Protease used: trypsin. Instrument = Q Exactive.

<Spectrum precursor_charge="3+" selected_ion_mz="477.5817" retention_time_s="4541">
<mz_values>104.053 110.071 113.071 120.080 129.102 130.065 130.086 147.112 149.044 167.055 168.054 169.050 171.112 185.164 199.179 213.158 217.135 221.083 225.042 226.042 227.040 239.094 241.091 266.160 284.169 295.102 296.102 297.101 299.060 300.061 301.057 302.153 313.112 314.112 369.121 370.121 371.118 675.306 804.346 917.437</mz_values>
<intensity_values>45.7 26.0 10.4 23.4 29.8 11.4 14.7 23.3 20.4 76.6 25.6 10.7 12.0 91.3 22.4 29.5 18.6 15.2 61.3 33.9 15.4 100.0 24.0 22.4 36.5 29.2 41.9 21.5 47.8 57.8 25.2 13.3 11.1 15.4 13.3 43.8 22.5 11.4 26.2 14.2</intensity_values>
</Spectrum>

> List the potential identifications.
VLLGMIEEFDHK
Assignment confidence: very strong
Could also be: none found

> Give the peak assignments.
104.053 [immonium M], 110.071 [immonium H], 120.080 [immonium F], 129.102 [y1-H2O], 130.086 [y1-NH3], 147.112 [y1], 185.164 [a2], 213.158 [b2], 266.160 [y2-H2O], 284.169 [y2], 302.153 [internal LGM], 675.306 [y5], 804.346 [y6], 917.437 [y7]

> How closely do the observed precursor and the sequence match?
A theoretical m/z of 477.5831 puts the error at -3.0 ppm.

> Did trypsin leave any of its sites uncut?
No, none.